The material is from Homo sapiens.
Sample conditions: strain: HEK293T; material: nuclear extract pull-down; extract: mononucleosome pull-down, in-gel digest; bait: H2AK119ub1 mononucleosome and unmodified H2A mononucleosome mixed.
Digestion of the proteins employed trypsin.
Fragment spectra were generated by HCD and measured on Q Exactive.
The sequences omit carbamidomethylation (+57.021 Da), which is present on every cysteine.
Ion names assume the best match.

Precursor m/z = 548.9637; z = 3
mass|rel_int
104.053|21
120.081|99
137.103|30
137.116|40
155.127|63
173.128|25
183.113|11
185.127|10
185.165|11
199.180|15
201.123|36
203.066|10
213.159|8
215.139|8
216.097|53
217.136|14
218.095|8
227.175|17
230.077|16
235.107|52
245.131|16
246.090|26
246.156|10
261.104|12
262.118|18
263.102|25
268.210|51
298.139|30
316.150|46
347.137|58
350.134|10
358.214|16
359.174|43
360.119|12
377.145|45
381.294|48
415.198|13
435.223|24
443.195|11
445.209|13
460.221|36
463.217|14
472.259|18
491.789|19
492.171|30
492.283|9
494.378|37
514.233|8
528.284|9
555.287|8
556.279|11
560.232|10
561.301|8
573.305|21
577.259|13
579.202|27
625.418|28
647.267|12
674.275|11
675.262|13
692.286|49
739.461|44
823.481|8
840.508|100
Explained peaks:
104.05 → M immonium
120.08 → F immonium
137.12 → y1-H2O
155.13 → y1
173.13 → a2
183.11 → b2-H2O
199.18 → LL-CO internal
201.12 → b2
203.07 → SD internal
215.14 → IT internal
216.10 → TN internal
217.14 → ML-CO internal
218.10 → NM-CO internal
227.18 → LL internal
230.08 → ND internal
235.11 → DF-CO internal
245.13 → ML internal
246.09 → NM internal
262.12 → FN internal
263.10 → DF internal
268.21 → y2
298.14 → b3-H2O
316.15 → b3
347.14 → TNM internal
350.13 → SDF internal
358.21 → MLL internal
359.17 → NML internal
377.15 → DFN internal
381.29 → y3
435.22 → a4
445.21 → b4-H2O
460.22 → ITNM internal
463.22 → b4
472.26 → NMLL internal
492.17 → DFND internal
494.38 → y4
560.23 → b5-NH3
577.26 → b5
625.42 → y5
674.28 → b6-H2O
675.26 → b6-NH3
692.29 → b6
739.46 → y6
823.48 → y7-NH3
840.51 → y7
Likeliest peptide: LSDFNDITNMLLLK(+8.01)
Chance of being right: 0.99
Modified residues: a heavy SILAC label on K14
Elemental formula: C67[13C]6H121N15[15N]2O23S
Calculated monoisotopic mass: 1643.8684 Da
Precursor error: +0.5 ppm
Explained intensity: 84%
Backbone bonds with an ion: 12 of 13
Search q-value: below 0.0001
Organism: Homo sapiens
Precursor neutral mass: 1643.869 Da